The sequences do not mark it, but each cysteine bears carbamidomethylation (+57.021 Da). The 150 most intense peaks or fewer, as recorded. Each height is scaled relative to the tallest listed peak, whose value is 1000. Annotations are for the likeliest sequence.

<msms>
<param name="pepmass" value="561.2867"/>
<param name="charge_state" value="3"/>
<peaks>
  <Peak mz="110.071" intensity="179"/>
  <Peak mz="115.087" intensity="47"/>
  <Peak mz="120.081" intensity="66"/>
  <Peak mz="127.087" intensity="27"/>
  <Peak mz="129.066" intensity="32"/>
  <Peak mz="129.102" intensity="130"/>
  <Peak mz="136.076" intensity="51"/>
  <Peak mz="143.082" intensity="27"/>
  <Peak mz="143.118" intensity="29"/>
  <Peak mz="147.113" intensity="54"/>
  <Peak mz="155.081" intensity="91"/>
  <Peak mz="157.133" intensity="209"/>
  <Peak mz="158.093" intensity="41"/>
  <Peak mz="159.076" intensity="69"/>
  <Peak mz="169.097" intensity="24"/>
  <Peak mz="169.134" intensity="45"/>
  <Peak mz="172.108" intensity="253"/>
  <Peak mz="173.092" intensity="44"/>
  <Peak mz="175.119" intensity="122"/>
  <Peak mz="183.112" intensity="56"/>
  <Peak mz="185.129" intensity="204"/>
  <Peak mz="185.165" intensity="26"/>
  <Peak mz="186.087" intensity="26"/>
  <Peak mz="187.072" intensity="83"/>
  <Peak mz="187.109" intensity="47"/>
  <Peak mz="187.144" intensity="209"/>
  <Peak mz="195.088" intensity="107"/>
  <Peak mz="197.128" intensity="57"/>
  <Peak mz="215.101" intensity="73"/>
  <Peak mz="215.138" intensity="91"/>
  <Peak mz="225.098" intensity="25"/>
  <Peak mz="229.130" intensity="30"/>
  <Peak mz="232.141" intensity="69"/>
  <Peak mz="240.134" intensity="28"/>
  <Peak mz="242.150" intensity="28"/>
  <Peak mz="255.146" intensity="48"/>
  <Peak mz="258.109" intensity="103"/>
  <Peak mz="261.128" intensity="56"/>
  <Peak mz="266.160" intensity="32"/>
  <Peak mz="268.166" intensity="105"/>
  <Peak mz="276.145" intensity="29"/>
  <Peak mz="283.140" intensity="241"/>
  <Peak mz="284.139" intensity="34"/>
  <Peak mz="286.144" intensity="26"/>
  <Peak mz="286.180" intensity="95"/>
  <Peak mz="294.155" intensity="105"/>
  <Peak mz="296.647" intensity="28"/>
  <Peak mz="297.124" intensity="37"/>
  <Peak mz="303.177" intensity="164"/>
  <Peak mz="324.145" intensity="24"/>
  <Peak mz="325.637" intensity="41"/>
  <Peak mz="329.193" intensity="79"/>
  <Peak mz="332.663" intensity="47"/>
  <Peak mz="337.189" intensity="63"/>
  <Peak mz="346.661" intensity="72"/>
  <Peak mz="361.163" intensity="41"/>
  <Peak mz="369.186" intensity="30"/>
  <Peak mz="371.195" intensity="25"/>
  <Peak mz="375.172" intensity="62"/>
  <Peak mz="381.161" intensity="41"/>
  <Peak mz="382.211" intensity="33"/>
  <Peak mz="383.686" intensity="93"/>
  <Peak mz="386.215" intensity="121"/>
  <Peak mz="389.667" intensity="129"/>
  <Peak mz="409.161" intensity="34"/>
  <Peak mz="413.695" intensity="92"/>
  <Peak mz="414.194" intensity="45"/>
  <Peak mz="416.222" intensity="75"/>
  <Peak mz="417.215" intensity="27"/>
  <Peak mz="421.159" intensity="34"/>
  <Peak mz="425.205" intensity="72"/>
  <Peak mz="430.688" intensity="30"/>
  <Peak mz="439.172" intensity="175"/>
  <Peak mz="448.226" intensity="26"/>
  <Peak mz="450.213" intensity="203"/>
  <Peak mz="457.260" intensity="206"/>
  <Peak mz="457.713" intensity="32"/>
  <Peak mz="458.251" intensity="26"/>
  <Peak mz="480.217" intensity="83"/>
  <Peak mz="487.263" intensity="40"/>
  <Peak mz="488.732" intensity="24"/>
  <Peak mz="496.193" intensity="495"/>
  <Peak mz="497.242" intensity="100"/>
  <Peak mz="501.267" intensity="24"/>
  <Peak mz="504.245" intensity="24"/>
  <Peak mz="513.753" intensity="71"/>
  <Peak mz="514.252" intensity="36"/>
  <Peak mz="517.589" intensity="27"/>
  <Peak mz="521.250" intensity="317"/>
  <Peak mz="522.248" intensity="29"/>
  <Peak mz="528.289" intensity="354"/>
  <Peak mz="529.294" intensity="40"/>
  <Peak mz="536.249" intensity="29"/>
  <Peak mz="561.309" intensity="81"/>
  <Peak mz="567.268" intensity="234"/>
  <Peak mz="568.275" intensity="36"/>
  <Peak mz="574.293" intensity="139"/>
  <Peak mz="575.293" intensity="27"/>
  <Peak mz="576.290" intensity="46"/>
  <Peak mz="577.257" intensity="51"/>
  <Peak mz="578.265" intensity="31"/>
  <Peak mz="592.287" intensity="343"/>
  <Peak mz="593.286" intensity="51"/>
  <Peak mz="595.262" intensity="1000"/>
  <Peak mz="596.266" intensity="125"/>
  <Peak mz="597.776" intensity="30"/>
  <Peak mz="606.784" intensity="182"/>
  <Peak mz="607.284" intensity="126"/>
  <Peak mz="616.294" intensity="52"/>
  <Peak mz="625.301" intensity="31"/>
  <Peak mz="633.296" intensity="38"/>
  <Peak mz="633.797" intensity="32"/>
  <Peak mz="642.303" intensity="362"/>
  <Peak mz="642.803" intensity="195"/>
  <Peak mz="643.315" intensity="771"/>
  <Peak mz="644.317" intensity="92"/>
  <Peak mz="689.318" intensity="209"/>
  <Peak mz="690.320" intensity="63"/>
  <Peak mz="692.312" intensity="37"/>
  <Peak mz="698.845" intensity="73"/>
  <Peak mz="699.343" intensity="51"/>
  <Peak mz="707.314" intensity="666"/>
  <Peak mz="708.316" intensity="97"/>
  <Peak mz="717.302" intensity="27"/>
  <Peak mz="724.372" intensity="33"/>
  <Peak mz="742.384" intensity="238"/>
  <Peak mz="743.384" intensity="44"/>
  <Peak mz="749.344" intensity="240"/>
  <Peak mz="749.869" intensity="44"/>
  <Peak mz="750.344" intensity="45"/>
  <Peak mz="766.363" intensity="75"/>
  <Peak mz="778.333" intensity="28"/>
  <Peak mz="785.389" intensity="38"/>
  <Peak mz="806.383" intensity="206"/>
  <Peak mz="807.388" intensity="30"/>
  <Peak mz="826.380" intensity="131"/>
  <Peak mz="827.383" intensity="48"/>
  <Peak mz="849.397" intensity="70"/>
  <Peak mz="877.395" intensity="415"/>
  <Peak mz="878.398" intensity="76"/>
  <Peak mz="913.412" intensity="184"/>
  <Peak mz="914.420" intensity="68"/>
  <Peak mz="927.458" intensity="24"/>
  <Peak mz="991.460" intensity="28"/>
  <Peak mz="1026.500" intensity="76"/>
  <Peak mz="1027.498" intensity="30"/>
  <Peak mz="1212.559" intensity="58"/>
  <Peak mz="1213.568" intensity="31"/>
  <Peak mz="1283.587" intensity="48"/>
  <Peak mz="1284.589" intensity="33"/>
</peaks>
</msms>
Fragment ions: 175.12: y1 +R, 232.14: y2 +G, 329.19: y3 +P, 416.22: y4 +S, 487.26: y5 +A, 574.29: y6 +S, 689.32: y7 +D, 826.38: y8 +H, 413.70: y8^2, 913.41: y9 +S, 1026.50: y10 +L, 513.75: y10^2, 1212.56: y12 +GE, 606.78: y12^2, 1283.59: y13 +A, 642.30: y13^2, 698.85: y14^2 +L, 185.13: b2 +LA, 286.18: b3 +T, 158.09: y1-NH3, 597.78: y12-H2O^2, 633.30: y13-H2O^2, 268.17: b3-H2O, 157.13: a2, 242.15: int LAG, 258.11: int AGE, 371.20: int LAGE, 110.07: Imm-H, 414.19: y8^2 isotope, 514.25: y10^2 isotope, 575.29: y6 isotope, 607.28: y12^2 isotope, 633.80: y13-H2O^2 isotope, 642.80: y13^2 isotope, 690.32: y7 isotope, 699.34: y14^2 isotope, 827.38: y8 isotope, 914.42: y9 isotope, 1027.50: y10 isotope, 1213.57: y12 isotope, 1284.59: y13 isotope
Candidate: LATLAGELSHDSASPGR
Conf.: high, 99%
Modified residues: none | Elemental formula: C70H116N22O26 | Calculated mass: 1680.8431 Da | Precursor error: -2.9 ppm | Intensity explained: 25% | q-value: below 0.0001 | Protein match: EMILIN-3 (EMILIN3, Q9NT22) | Residues: 481-497 | Protein's organism: Homo sapiens | Neutral mass: 1680.838 Da | Residues whose order the peaks leave open: L1-A2, G6-E7

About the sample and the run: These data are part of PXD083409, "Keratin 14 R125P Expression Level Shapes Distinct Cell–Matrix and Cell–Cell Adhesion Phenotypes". The analysed material came from Homo sapiens. Sample conditions: material: integrin adhesion complexes from keratinocytes; time: 72 h culture; extract: DTBP-crosslinked integrin adhesion complex isolation, in-gel trypsin digestion. The protease here was trypsin. Acquisition was done on Q Exactive HF.